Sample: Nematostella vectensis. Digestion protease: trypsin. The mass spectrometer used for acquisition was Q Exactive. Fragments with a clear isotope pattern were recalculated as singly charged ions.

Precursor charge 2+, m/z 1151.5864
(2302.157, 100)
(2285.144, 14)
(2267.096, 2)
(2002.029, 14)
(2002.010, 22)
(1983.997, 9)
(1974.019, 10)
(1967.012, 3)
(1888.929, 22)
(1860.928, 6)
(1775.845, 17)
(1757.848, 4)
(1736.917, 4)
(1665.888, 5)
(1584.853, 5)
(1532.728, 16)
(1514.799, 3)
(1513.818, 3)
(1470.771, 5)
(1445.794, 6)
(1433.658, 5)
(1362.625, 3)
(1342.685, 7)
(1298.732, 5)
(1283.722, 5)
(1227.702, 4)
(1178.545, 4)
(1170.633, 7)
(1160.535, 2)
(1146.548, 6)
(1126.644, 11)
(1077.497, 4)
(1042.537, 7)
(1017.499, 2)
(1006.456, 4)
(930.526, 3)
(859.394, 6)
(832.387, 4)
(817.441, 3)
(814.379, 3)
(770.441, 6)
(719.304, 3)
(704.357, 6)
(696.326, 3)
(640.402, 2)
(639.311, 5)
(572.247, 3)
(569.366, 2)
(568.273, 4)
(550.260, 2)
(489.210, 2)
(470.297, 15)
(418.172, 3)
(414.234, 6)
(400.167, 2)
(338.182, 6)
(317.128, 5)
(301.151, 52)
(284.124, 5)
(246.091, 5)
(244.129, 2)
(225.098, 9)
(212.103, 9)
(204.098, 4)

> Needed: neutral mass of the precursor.
The m/z less the proton mass (1.00728), all multiplied by 2, is 2301.158 Da.

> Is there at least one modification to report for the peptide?
No, there is none to report.

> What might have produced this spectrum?
MNATATELKGESEAVKDLLPNA
Confidence in the match: 99%
Other contenders: none

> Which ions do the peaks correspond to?
204.098 y2
212.103 int PN
244.129 int KD
246.091 b2
284.124 y3-NH3
301.151 y3
317.128 b3
400.167 b4-H2O
414.234 y4
418.172 b4
470.297 int KDLL
489.210 b5
572.247 b6-H2O
719.304 b7
770.441 y7
814.379 b8-H2O
832.387 b8
1017.499 b10
1146.548 b11
1342.685 y13
1362.625 b13
1433.658 b14
1470.771 y14
1532.728 b15
1757.848 b17-H2O
1775.845 b17
1860.928 a18
1888.929 b18
1974.019 a19
1983.997 b19-H2O
2002.010 b19
2302.157 precursor

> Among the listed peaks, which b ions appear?
b2, b3, b4, b5, b7, b8, b10, b11, b13, b14, b15, b17, b18 and b19.

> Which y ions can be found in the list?
y2, y3, y4, y7, y13 and y14.

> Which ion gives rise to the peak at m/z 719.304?
The ion at m/z 719.304 is b7, corresponding to the first 7 residues (MNATATE), charge 1+.